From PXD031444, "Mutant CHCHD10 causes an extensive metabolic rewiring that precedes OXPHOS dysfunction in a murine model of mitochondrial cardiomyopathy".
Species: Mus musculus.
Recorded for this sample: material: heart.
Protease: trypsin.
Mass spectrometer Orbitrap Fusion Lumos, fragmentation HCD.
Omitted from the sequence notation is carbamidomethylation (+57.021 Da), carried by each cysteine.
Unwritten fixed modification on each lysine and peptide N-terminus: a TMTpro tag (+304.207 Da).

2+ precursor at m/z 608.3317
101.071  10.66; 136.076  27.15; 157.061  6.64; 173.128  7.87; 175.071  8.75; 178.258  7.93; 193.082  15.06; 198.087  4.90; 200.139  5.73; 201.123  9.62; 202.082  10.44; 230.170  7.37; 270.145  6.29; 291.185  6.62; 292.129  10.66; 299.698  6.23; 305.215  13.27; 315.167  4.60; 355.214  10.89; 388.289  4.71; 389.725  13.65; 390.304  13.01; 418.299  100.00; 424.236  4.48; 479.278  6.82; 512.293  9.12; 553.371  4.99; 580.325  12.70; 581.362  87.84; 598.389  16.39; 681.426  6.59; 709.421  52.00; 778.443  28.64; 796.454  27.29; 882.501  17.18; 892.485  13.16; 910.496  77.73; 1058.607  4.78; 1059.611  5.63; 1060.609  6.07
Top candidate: IYQSNISS, very high
Mods: only the fixed ones
Precursor mass error: +1.7 ppm
Share of listed intensity explained: 79%
Cleavages seen: 6 of 7
Protein match: Secernin-3 (Scrn3, Q3TMH2)
Residues whose order the peaks leave open: none
Interpreted peaks: imm(Q) (101.071); imm(Y) (136.076); int. IS-CO (173.128); y_2-H2O (175.071); y_2 (193.082); int. IS (201.123); int. SN (202.082); int. YQ (292.129); intact tag (305.215); int. SNI (315.167); a_1 (390.304); b_1 (418.299); a_2 (553.371); b_2 (581.362); a_3 (681.426); b_3 (709.421); b_4-H2O (778.443); b_4 (796.454); a_5 (882.501); b_5-H2O (892.485); b_5 (910.496)